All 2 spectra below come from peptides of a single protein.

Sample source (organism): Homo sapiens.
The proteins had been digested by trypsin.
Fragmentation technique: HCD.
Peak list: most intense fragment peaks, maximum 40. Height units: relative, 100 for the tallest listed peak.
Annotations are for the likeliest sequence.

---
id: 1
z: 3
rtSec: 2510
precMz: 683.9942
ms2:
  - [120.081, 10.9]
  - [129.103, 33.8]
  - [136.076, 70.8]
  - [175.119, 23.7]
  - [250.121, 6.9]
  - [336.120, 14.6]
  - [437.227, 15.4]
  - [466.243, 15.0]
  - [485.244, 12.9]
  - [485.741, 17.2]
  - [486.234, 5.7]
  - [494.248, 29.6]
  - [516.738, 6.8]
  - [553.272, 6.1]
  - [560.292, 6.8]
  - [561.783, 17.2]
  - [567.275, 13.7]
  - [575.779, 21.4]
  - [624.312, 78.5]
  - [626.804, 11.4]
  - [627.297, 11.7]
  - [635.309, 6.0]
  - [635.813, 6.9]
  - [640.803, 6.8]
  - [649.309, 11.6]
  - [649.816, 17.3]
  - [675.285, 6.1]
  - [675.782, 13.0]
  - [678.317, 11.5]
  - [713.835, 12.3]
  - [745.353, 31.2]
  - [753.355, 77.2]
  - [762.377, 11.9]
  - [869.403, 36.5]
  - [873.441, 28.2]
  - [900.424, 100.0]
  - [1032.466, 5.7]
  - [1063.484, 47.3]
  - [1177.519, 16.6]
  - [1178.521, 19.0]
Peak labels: y1 175.119, y4 466.243, y6 624.312, y7 753.355, y8 900.424, y9 1063.484, b6 745.353, b7 873.441, b7^2 437.227, b8^2 494.248, b9^2 575.779, b10^2 649.309, b11^2 713.835, b8-H2O^2 485.244, b10-NH3^2 640.803, prec-NH3^3 678.317, immonium F 120.081, immonium Y 136.076, b10^2 M+1 649.816
Likeliest peptide: RKEESDKNYFEGTGYAR
Probability: 99%
Alternatives: none in contention

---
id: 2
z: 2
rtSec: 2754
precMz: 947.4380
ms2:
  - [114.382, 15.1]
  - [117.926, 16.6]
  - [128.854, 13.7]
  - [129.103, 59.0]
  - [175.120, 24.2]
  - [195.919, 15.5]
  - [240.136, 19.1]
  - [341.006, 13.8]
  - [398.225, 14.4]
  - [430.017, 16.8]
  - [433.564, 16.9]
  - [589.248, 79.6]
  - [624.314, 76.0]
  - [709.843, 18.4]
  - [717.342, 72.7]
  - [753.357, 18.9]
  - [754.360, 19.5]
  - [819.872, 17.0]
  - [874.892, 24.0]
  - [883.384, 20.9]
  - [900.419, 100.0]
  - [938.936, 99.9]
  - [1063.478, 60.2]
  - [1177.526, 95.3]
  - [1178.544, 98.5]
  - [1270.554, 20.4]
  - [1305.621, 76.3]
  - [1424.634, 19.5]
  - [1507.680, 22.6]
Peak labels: y1 175.120, y6 624.314, y7 753.357, y8 900.419, y9 1063.478, y10 1177.526, y11 1305.621, y13 1507.680, y15^2 883.384, b5 589.248, b6 717.342, b10 1270.554, b2-H2O 240.136, prec-NH3^2 938.936
Likeliest peptide: KEESDKNYFEGTGYAR
Probability: 99%
Alternatives: none in contention

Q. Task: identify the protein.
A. Laminin subunit alpha-3 (LAMA3, Q16787).